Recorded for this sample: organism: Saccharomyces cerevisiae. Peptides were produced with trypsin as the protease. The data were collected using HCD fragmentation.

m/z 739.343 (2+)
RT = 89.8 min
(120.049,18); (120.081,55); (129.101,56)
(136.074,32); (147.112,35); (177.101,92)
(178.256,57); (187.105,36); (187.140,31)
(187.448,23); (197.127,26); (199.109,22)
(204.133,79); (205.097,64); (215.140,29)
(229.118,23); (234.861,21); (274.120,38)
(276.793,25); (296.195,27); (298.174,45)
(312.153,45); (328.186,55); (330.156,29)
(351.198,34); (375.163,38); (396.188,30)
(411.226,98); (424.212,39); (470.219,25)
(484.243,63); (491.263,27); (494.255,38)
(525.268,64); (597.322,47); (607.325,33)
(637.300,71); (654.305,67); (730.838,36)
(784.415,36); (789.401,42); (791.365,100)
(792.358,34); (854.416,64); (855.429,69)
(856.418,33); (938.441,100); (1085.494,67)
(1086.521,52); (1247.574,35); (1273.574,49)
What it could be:
- GFSTFFHETGYGK [very high, 99%]
Molecular formula: C70H92N16O20; Monoisotopic mass: 1476.6674 Da; Share of listed intensity explained: 49%; Bond coverage: 9 of 12; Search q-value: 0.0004; Termini: one end was not made by the enzyme; Order taken from the database: G1-F2, S3-T4, G10-Y11
Matched peaks:
* 938.441 = y8
* 791.365 = y7
* 177.101 = a2
* 204.133 = y2
* 637.300 = y11(2+)
* 1085.494 = y9
* 654.305 = y6
* 205.097 = b2
* 525.268 = y5
* 129.101 = y1-18
* 120.081 = immonium F
* 1273.574 = y11
* 424.212 = y4
* 375.163 = b4-18
* 274.120 = b3-18
* 187.105 = y2-17
* 730.838 = prec-17(2+)
* 147.112 = y1
* 136.074 = immonium Y
* 396.188 = y7(2+)